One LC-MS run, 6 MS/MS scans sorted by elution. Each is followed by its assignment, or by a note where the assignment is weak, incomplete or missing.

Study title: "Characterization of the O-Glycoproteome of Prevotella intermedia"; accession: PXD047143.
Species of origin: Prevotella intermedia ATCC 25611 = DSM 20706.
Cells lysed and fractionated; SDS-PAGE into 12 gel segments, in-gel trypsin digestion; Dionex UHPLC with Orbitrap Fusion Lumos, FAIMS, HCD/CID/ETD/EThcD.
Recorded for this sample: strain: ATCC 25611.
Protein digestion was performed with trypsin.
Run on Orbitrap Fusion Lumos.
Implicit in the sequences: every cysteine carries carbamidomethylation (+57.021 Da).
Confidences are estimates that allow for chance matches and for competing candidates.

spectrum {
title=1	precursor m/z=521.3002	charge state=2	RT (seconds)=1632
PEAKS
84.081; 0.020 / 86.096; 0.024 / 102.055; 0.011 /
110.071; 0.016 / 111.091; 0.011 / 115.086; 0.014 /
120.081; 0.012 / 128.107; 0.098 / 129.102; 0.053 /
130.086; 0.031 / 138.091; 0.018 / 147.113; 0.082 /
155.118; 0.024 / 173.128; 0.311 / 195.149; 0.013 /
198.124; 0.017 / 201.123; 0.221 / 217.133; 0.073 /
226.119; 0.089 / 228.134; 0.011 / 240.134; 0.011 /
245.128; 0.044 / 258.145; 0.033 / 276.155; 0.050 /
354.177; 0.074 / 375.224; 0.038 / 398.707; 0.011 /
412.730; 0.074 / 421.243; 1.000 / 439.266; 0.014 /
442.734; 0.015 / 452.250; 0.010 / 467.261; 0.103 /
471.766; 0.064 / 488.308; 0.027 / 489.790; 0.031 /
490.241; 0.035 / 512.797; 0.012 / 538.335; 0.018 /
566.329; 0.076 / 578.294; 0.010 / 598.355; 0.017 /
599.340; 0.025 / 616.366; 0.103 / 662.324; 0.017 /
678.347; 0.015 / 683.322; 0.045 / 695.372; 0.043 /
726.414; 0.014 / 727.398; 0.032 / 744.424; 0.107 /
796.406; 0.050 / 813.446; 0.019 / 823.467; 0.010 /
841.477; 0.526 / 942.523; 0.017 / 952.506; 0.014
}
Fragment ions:
147.113	y1
276.155	y2
375.224	y3
488.308	y4
616.366	y5
744.424	y6
841.477	y7
421.243	y7^2
942.523	y8
471.766	y8^2
201.123	b2
129.102	y1-H2O
130.086	y1-NH3
258.145	y2-H2O
598.355	y5-H2O
599.340	y5-NH3
726.414	y6-H2O
727.398	y6-NH3
823.467	y7-H2O
412.730	y7-NH3^2
173.128	a2
198.124	PQ-CO internal
226.119	PQ internal
354.177	PQQ internal
467.261	PQQL internal
566.329	PQQLV internal
695.372	PQQLVE internal
84.081	imm(K-NH3)
86.096	imm(L/I)
102.055	imm(E)
Shortlist: {"VTPQQLVEK": "99%"}
Share of listed intensity explained: 83%

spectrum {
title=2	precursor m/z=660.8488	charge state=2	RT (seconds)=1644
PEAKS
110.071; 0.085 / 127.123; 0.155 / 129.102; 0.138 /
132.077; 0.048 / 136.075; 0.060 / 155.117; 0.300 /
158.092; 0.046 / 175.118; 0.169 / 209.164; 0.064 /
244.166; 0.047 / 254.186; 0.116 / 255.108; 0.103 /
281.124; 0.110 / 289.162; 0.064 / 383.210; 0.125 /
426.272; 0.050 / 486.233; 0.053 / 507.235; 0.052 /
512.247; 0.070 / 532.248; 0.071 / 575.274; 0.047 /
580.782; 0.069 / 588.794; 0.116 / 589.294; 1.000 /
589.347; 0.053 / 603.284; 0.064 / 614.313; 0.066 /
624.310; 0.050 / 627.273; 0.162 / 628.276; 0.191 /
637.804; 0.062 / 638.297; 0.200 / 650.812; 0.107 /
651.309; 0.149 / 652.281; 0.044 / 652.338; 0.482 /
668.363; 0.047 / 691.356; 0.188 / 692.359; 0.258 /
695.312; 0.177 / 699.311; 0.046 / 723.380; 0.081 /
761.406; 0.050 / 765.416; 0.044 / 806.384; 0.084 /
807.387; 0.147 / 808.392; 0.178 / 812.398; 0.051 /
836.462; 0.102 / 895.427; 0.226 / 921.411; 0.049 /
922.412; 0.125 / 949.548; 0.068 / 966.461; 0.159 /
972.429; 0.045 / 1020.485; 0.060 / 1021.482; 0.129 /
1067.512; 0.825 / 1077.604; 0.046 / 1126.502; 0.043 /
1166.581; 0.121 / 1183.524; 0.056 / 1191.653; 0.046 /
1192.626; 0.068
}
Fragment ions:
175.118	y1
289.162	y2
532.248	y5
695.312	y6
808.392	y7
895.427	y8
966.461	y9
1067.512	y10
1166.581	y11
155.117	b1
254.186	b2
426.272	b4
158.092	y1-NH3
127.123	a1
652.338	p-NH3^2
136.075	imm(Y)
Shortlist: {"[+26.0157]-KVTASIYGGENR": "90%"}
Share of listed intensity explained: 39%
Protein: Fimbrillin family protein (PIOMA14_I_0379, A0A0S3UHL0)
Position in protein: 503-514
Protein's organism: Prevotella intermedia

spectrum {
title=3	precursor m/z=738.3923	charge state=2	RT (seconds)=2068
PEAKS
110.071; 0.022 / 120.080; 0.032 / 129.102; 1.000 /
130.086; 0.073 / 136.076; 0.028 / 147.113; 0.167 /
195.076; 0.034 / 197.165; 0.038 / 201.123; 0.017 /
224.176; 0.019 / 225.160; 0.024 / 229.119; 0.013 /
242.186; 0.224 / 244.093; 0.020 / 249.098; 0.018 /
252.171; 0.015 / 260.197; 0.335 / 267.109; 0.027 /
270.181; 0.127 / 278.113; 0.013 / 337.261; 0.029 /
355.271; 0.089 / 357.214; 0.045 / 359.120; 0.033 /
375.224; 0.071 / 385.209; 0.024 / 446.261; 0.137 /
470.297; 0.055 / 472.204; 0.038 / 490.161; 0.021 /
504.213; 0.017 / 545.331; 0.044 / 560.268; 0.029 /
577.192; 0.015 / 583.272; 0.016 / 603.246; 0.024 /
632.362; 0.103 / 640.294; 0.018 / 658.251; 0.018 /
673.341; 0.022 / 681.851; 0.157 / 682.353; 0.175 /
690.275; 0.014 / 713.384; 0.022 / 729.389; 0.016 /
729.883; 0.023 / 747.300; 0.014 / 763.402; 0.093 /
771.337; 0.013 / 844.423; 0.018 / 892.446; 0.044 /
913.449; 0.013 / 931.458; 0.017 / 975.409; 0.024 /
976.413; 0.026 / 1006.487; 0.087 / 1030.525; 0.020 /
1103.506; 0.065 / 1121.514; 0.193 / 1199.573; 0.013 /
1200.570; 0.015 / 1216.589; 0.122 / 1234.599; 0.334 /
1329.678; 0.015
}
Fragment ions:
147.113	y1
260.197	y2
375.224	y3
446.261	y4
545.331	y5
632.362	y6
763.402	y7
892.446	y8
1006.487	y9
1121.514	y10
1234.599	y11
681.851	y12^2
242.186	b2
355.271	b3
470.297	b4
713.384	b6
844.423	b7
931.458	b8
1030.525	b9
1216.589	b11
1329.678	b12
129.102	y1-H2O
130.086	y1-NH3
357.214	y3-H2O
1103.506	y10-H2O
673.341	y12-NH3^2
224.176	b2-H2O
225.160	b2-NH3
337.261	b3-H2O
913.449	b8-H2O
1199.573	b11-NH3
729.389	p-H2O^2
729.883	p-NH3^2
201.123	LD-CO internal
229.119	LD internal
244.093	NE internal
359.120	DNE internal
472.204	LDNE internal
490.161	DNEM internal
682.353	y12^2 13C
1200.570	b11-NH3 13C
Shortlist: {"IKLDNEMSVADLK": "99%"}
Share of listed intensity explained: 87%

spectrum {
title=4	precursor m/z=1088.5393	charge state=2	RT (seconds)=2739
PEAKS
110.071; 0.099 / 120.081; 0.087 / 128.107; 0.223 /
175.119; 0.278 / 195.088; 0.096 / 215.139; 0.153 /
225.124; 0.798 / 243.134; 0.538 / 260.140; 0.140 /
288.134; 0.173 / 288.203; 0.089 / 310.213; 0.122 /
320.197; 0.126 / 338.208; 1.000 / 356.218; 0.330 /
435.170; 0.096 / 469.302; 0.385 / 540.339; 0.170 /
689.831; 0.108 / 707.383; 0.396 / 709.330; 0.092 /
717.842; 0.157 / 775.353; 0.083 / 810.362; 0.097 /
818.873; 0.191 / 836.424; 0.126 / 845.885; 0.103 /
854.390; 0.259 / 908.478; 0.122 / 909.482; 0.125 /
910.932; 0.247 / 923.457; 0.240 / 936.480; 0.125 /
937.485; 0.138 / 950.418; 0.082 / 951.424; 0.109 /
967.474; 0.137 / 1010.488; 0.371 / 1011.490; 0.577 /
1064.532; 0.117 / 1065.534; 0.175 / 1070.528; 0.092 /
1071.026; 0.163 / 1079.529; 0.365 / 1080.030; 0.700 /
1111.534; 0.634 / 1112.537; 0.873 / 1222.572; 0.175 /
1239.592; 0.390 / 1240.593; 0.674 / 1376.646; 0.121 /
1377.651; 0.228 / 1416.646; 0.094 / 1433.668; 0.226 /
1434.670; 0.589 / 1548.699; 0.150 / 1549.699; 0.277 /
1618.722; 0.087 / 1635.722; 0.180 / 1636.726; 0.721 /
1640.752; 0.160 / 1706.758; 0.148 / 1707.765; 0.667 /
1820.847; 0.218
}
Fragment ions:
175.119	y1
288.203	y2
707.383	y6
836.424	y7
923.457	y8
1010.488	y9
1111.534	y10
1239.592	y11
1376.646	y12
1433.668	y13
1548.699	y14
1635.722	y15
1706.758	y16
937.485	b9
1065.534	b10
1222.572	y11-NH3
1416.646	y13-NH3
1618.722	y15-NH3
909.482	a9
1079.529	p-H2O^2
1080.030	p-NH3^2
110.071	imm(H)
120.081	imm(F)
1112.537	y10 13C
1549.699	y14 13C
Shortlist: {"[+43.0058]-ISILASDGHQTSSEGSFQIR": "30%"}

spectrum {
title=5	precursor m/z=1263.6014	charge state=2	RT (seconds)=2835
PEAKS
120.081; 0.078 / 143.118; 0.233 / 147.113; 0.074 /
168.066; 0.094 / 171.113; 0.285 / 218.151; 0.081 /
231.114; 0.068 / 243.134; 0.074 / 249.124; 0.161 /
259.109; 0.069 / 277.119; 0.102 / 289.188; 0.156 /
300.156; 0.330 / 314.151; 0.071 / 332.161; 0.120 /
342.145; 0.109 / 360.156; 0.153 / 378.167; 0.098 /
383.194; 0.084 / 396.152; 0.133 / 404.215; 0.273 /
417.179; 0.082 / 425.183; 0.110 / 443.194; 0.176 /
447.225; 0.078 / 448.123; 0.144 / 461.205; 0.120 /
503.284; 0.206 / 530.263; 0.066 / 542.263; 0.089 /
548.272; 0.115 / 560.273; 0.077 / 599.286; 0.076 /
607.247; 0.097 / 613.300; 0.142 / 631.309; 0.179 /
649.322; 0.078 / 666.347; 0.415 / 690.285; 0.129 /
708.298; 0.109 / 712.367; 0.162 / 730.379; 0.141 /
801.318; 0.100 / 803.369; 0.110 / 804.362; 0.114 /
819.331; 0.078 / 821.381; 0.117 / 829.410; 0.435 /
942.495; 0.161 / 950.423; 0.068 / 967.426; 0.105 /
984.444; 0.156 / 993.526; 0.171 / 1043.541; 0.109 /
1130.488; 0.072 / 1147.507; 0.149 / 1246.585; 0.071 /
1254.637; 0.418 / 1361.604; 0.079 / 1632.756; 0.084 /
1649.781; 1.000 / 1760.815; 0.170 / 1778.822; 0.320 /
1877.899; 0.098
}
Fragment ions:
147.113	y1
218.151	y2
289.188	y3
404.215	y4
503.284	y5
666.347	y6
829.410	y7
942.495	y8
1043.541	y9
1254.637	y11
1649.781	y15
1778.822	y16
1877.899	y17
171.113	b2
300.156	b3
447.225	b4
548.272	b5
649.322	b6
1632.756	y15-NH3
1760.815	y16-H2O
530.263	b5-H2O
631.309	b6-H2O
730.379	b7-H2O
143.118	a2
231.114	FT-H2O internal
243.134	IE internal
249.124	FT internal
259.109	EF-H2O internal
277.119	EF internal
360.156	EFT-H2O internal
378.167	EFT internal
396.152	PN[-17.0265]SN internal
607.247	PN[-17.0265]SNPN internal
120.081	imm(F)
Shortlist: {"GIEFTTVEPN[-17.0265]SNPNTLYYVDAAK": "35%", "GIEFTTVEPNSN[-17.0265]PNTLYYVDAAK": "35%"}
The fragments leave the site open.

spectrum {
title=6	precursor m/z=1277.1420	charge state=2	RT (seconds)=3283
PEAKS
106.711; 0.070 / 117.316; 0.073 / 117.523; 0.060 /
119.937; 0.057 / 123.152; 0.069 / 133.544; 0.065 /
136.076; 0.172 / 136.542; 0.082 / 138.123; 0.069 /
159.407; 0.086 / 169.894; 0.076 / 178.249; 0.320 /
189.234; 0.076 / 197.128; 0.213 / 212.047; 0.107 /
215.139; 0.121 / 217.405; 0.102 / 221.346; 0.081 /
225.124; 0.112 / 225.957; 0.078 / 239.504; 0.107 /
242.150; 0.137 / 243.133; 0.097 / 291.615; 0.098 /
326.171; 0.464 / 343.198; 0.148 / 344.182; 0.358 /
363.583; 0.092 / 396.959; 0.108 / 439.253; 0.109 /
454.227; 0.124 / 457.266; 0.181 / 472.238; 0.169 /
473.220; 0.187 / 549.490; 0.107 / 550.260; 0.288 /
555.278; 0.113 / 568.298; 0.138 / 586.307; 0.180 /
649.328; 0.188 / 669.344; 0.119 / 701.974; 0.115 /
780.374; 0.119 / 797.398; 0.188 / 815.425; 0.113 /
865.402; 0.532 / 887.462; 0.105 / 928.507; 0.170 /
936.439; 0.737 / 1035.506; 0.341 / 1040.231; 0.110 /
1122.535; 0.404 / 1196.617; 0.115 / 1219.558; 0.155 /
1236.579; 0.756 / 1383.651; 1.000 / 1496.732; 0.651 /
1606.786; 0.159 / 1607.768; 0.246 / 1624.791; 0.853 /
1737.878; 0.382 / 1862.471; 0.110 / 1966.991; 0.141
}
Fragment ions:
550.260	y5
649.328	y6
865.402	y8
936.439	y9
1035.506	y10
1122.535	y11
1236.579	y12
1383.651	y13
1496.732	y14
1624.791	y15
1737.878	y16
1966.991	y18
215.139	b2
344.182	b3
457.266	b4
586.307	b5
928.507	b8
1219.558	y12-NH3
1606.786	y15-H2O
1607.768	y15-NH3
197.128	b2-H2O
326.171	b3-H2O
439.253	b4-H2O
568.298	b5-H2O
669.344	b6-H2O
797.398	b7-H2O
225.124	EI-H2O internal
242.150	QI internal
243.133	EI internal
343.198	TQI internal
472.238	IETQ internal
Shortlist: {"LTEIETQIQLFNSVASEVNSSSR selected as M+1": "99%"}
Share of listed intensity explained: 74%
Protein: non-specific protein-tyrosine kinase (CTI18_06325, A0A2G8IBS6)
Position in protein: 339-361
Protein's organism: Prevotella intermedia